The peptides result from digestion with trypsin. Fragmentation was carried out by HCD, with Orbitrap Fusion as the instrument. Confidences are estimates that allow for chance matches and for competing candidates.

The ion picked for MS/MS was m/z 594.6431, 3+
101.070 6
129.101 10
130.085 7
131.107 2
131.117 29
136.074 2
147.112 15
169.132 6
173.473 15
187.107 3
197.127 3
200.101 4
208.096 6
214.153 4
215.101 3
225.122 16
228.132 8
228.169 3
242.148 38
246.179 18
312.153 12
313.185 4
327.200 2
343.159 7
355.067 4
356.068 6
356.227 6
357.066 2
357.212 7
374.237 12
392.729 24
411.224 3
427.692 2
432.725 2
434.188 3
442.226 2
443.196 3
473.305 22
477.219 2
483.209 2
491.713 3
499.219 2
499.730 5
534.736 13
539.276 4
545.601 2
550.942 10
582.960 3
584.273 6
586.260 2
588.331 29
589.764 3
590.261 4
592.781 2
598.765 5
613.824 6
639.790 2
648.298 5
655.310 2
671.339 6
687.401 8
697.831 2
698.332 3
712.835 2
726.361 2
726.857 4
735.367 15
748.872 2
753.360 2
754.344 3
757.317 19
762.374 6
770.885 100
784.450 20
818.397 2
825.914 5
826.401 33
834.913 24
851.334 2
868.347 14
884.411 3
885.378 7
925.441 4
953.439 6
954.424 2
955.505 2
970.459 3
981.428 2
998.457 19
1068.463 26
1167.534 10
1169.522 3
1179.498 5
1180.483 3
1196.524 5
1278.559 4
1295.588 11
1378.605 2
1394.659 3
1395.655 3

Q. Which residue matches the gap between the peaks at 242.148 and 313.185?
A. Between the peaks lies a gap of 71.037, matching alanine (A), for which the residue mass is 71.037.

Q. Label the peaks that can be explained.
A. 147.112 [y1], 246.179 [y2], 374.237 [y3], 473.305 [y4], 588.331 [y5], 687.401 [y6], 784.450 [y7], 392.729 [y7++], 613.824 [y11++], 671.339 [y12++], 735.367 [y13++], 770.885 [y14++], 834.913 [y15++], 242.148 [b2], 313.185 [b3], 884.411 [b8], 998.457 [b9], 499.730 [b9++], 655.310 [b12++], 818.397 [b15++], 129.101 [y1-H2O], 130.085 [y1-NH3], 228.169 [y2-H2O], 356.227 [y3-H2O], 357.212 [y3-NH3], 726.361 [y13-H2O++], 726.857 [y13-NH3++], 762.374 [y14-NH3++], 825.914 [y15-H2O++], 826.401 [y15-NH3++], 225.122 [b2-NH3], 981.428 [b9-NH3], 214.153 [a2], 970.459 [a9], 169.132 [internal PV-CO], 187.107 [internal VD-CO], 197.127 [internal PV], 200.101 [internal QA], 215.101 [internal VD], 228.132 [internal VQ], 312.153 [internal PVD], 327.200 [internal VQV], 343.159 [internal DVQ], 411.224 [internal PVDV], 442.226 [internal VDVQ], 443.196 [internal RDGN], 539.276 [internal PVDVQ], 101.070 [immonium Q]

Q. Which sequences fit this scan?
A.
  IQAQDRDGNPVDVQVK 99%

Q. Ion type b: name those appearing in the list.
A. b2, b3, b8, b9, b12 and b15.

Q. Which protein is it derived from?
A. Filamin-A-like isoform X2 (ROHU_022969, A0A498MUQ8), residues 685 to 700; number of other genes with the same peptide: 1.

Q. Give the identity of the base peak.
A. m/z 770.885 is identified as y14++, representing the last 14 residues (AQDRDGNPVDVQVK), charge 2+.